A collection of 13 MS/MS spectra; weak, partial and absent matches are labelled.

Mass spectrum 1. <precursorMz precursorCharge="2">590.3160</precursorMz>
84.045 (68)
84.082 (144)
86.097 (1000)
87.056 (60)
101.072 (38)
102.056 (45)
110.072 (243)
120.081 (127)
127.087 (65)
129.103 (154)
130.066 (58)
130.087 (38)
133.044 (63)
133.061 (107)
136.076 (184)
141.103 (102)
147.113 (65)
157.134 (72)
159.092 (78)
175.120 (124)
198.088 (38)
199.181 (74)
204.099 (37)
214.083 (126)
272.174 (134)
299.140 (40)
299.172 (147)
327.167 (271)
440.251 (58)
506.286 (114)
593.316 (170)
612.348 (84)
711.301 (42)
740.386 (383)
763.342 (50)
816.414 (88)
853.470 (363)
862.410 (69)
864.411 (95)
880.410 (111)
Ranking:
  [Formyl]-NAIIFSPHPR (confidence 0.85)
  something else (confidence 0.15)
What each peak is: y1 175.120, y2 272.174, y4 506.286, y5 593.316, y6 740.386, y7 853.470, b2 214.083, b3 327.167, b4 440.251, a3 299.172, immonium L/I 86.097, immonium N 87.056, immonium H 110.072, immonium F 120.081

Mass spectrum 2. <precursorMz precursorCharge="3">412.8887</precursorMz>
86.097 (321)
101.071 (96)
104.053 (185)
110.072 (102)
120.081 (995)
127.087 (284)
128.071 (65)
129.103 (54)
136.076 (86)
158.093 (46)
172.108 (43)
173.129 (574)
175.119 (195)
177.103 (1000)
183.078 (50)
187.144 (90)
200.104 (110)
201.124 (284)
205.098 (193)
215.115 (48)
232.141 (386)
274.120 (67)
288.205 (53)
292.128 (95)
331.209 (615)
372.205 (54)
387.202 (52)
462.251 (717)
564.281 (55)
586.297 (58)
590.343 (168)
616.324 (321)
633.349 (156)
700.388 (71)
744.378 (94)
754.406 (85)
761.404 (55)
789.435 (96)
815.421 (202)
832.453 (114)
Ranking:
  GFSLAQK[Carbamyl]MVGR (confidence 0.90)
What each peak is: y1 175.119, y2 232.141, y3 331.209, y4 462.251, y5 633.349, y6 761.404, y7 832.453, b2 205.098, b3 292.128, y1-NH3 158.093, y2-NH3 215.115, y5-NH3 616.324, y6-NH3 744.378, y7-NH3 815.421, b3-H2O 274.120, b4-H2O 387.202, b6-H2O 586.297, a2 177.103, int. AQ-CO 172.108, int. SL-CO 173.129, int. AQ 200.104, int. SL 201.124, immonium L/I 86.097, immonium Q 101.071, immonium M 104.053, immonium F 120.081

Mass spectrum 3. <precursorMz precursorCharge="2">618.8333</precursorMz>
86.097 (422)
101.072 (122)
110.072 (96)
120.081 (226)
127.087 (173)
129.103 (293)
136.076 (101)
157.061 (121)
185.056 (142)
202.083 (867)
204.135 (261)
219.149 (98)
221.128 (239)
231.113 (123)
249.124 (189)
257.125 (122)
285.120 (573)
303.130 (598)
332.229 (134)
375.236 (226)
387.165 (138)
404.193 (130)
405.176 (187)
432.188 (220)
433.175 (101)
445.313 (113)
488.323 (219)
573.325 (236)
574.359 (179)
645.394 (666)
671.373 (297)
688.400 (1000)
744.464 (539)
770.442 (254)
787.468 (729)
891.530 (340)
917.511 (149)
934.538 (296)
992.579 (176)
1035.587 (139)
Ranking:
  SNTFVAELK[Carbamyl]GK (confidence 0.70)
  something else (confidence 0.30)
What each peak is: y2 204.135, y3 375.236, y4 488.323, y6 688.400, y7 787.468, y8 934.538, y9 1035.587, b2 202.083, b3 303.130, y1-H2O 129.103, y6-NH3 671.373, y7-NH3 770.442, y8-NH3 917.511, b2-NH3 185.056, b3-H2O 285.120, b4-H2O 432.188, b4-NH3 433.175, int. TF-CO 221.128, int. TF-H2O 231.113, int. TF 249.124, immonium L/I 86.097, immonium F 120.081

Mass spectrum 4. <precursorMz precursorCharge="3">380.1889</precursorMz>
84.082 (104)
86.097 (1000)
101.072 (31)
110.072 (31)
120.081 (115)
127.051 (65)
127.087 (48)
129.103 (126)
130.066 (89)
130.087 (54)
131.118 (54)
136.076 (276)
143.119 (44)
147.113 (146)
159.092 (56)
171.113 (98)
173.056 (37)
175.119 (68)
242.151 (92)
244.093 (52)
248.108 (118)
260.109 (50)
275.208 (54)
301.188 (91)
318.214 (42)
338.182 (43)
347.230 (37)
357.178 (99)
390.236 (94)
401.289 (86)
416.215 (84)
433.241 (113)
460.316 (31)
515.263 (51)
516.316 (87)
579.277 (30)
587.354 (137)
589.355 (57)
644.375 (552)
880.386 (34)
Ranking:
  IQDWYDK[Carbamyl]K (confidence 0.90)
What each peak is: y1 147.113, y2 318.214, y3 433.241, b2 242.151, b3 357.178, y1-H2O 129.103, y1-NH3 130.087, y2-NH3 301.188, y3-NH3 416.215, y4-NH3 579.277, y6-NH3 880.386, int. QD 244.093, immonium K-NH3 84.082, immonium L/I 86.097, immonium Q 101.072, immonium Y 136.076, immonium W 159.092

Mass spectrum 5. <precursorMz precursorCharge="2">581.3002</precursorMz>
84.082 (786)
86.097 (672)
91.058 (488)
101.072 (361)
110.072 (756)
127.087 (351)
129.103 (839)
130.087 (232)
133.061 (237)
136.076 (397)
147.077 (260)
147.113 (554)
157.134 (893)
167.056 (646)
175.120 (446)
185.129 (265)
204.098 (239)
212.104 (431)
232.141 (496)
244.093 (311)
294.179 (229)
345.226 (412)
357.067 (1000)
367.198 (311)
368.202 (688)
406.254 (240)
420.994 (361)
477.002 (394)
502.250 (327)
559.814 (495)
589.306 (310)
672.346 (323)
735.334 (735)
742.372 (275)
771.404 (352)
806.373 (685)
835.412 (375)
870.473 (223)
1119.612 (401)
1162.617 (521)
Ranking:
  AIK[Carbamyl]AASEGPM[Oxidation]K (confidence 0.35)
  [Carbamyl]-AIKAASEGPM[Oxidation]K (confidence 0.05)
  something else (confidence 0.60)
What each peak is, taking the likeliest candidate: y1 147.113, y7 735.334, y8 806.373, b2 185.129, b8 771.404, y1-H2O 129.103, y1-NH3 130.087, y8-CH4SO 742.372, a2 157.134, immonium K-NH3 84.082, immonium L/I 86.097

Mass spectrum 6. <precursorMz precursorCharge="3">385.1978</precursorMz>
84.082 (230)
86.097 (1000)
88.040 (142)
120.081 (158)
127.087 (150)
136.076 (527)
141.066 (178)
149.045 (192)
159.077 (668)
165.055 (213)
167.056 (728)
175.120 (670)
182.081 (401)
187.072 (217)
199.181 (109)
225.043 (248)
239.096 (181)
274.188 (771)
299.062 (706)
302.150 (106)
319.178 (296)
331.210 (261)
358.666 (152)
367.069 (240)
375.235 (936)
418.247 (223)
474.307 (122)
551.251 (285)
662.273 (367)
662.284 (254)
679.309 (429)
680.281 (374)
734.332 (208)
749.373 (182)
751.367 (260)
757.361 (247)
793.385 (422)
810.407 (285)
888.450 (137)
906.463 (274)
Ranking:
  DALLENVTVR with an aluminium ion in place of three protons (+23.958 Da) (unlocalised) (confidence 0.90)
What each peak is: y1 175.120, y2 274.188, y3 375.235, y4 474.307, b2 187.072, b6 680.281, b6-H2O 662.273, a1 88.040, a2 159.077, immonium L/I 86.097

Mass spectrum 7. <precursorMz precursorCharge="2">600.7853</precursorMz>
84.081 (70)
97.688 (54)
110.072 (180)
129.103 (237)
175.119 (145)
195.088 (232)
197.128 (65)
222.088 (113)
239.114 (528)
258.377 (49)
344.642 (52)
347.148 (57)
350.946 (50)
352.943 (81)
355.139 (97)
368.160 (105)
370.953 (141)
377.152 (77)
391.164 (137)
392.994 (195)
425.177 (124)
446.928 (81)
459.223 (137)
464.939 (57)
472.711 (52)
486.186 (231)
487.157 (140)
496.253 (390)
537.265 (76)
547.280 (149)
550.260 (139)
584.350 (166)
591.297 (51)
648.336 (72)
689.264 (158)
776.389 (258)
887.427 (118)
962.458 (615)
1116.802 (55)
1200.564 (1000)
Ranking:
  THE[Carbamidomethyl]QTTAAER (confidence 0.90)
What each peak is: y1 175.119, y5 547.280, y6 648.336, y7 776.389, y8 962.458, y9++ 550.260, b2 239.114, b3 425.177, precursor 1200.564, immonium H 110.072

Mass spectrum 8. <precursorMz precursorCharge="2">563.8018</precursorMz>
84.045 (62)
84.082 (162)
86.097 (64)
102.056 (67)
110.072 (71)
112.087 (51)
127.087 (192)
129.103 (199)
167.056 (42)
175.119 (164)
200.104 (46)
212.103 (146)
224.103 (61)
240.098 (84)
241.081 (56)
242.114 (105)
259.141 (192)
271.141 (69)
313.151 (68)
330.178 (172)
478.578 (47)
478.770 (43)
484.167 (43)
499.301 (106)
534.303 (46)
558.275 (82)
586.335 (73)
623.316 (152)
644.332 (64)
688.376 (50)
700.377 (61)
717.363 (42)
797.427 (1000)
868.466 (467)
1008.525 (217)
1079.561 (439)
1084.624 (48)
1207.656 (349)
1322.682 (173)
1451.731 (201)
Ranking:
  SK[Carbamyl]APNSPVAGR (confidence 0.65)
  [Carbamyl]-SKAPNSPVAGR (confidence 0.25)
What each peak is, taking the likeliest candidate: y1 175.119, y5 499.301, y6 586.335, y7 700.377, y8 797.427, y9 868.466, b2 259.141, b3 330.178, b5++ 271.141, b2-NH3 242.114, b3-NH3 313.151, int. PN 212.103, immonium R-NH3 112.087

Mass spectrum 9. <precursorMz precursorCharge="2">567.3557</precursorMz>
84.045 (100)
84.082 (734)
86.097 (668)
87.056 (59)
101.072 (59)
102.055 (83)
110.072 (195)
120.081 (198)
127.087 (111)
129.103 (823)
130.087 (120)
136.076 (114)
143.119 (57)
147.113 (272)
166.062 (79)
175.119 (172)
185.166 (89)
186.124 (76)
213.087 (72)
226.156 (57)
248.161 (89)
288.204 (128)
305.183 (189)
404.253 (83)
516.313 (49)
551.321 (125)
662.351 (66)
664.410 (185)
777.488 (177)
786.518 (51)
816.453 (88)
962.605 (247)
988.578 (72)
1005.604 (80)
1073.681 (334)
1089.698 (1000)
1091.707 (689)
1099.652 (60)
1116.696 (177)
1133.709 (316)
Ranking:
  KGK[Carbamyl]ILFVGTK (confidence 0.65)
  K[Carbamyl]GKILFVGTK (confidence 0.20)
What each peak is, taking the likeliest candidate: y1 147.113, y2 248.161, y3 305.183, y4 404.253, y5 551.321, y6 664.410, y7 777.488, y9 1005.604, b2 186.124, y1-H2O 129.103, y1-NH3 130.087, y9-NH3 988.578, precursor 1133.709, immonium K-NH3 84.082, immonium L/I 86.097, immonium F 120.081

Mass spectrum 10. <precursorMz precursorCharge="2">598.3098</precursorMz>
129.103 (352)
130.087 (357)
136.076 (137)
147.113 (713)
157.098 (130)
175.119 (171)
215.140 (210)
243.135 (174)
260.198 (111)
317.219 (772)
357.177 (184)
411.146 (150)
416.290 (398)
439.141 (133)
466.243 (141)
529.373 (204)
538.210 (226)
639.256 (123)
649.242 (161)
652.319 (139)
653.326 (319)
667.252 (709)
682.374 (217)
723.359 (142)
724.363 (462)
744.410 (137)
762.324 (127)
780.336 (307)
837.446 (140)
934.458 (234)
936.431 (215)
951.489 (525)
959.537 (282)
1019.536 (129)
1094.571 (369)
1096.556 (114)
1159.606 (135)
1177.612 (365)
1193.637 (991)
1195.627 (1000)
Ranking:
  VGEEVEIVGIK and an aluminium ion in place of three protons (+23.958 Da), position not fixed by the fragments (confidence 0.90)
What each peak is: y1 147.113, y2 260.198, y3 317.219, y4 416.290, y5 529.373, y10 1096.556, b2 157.098, b4 439.141, b5 538.210, b6 667.252, b7 780.336, b9 936.431, y1-NH3 130.087, b6-H2O 649.242, b7-H2O 762.324, a2 129.103, a4 411.146, a6 639.256, int. EI-CO 215.140, int. EI 243.135

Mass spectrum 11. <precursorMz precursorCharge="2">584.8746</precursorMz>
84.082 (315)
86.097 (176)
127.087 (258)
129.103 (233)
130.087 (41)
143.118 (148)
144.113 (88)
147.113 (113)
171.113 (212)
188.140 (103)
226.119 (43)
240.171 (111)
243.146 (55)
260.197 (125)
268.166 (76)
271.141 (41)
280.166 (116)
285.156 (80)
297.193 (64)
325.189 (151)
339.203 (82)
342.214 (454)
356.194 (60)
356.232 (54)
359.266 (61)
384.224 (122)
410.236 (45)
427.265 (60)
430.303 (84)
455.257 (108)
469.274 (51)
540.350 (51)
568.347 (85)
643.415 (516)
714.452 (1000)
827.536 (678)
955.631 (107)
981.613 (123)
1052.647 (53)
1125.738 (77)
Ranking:
  VAK[Carbamyl]LAGGVAVIK (confidence 0.90)
What each peak is: y1 147.113, y2 260.197, y3 359.266, y4 430.303, y7 643.415, y8 714.452, y9 827.536, b2 171.113, b3 342.214, y1-H2O 129.103, y1-NH3 130.087, y10-NH3 981.613, y11-NH3 1052.647, b3-NH3 325.189, a2 143.118, int. AK[Carbamyl] 243.146, int. AGGV 285.156, int. AK[Carbamyl]L 356.232, int. AK[Carbamyl]LA 427.265, immonium K-NH3 84.082, immonium L/I 86.097

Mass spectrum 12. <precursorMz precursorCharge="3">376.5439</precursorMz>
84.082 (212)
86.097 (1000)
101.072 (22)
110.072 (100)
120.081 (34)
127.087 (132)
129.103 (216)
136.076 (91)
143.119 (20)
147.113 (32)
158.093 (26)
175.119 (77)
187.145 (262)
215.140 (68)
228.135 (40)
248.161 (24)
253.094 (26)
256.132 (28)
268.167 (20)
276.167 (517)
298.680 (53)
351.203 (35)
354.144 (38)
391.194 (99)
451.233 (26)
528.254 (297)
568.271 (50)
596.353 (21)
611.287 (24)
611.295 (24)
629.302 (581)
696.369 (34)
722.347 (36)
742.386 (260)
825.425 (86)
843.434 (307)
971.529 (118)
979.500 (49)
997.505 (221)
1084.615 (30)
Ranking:
  IK[Carbamyl]TLTHDTR (confidence 0.45)
  [Carbamyl]-IKTLTHDTR (confidence 0.40)
What each peak is, taking the likeliest candidate: y1 175.119, y2 276.167, y3 391.194, y4 528.254, y5 629.302, y6 742.386, y7 843.434, y1-NH3 158.093, y5-H2O 611.287, y7-H2O 825.425, y8-NH3 997.505, b2-NH3 268.167, int. TL-CO 187.145, int. TL 215.140, int. HD 253.094, int. THD 354.144, immonium L/I 86.097, immonium H 110.072

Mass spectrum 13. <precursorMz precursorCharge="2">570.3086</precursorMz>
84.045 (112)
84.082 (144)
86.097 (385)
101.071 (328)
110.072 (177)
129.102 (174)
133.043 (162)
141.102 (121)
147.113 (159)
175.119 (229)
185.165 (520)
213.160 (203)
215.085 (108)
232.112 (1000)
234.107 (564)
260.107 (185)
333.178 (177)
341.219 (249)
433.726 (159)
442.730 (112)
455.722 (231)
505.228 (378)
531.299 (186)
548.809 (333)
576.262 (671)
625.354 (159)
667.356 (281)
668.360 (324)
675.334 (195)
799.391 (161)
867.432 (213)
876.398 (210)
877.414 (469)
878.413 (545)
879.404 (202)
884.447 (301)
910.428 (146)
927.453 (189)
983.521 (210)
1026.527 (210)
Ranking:
  IVQMHANK[Carbamyl]R (confidence 0.85)
  something else (confidence 0.15)
What each peak is: y1 175.119, y4 531.299, y5 668.360, y6 799.391, y7 927.453, y8 1026.527, b2 213.160, b3 341.219, y7-NH3 910.428, y7-NH3++ 455.722, a2 185.165, immonium Q-NH3 84.045, immonium L/I 86.097, immonium Q 101.071, immonium H 110.072

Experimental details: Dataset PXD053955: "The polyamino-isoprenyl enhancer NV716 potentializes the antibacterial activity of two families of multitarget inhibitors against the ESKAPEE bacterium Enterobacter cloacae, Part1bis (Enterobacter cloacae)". Species of origin: Enterobacter cloacae. Digested with trypsin. Spectrometer: Q Exactive Plus. Processing: isotope clusters collapsed and converted to charge 1; other peaks left as measured.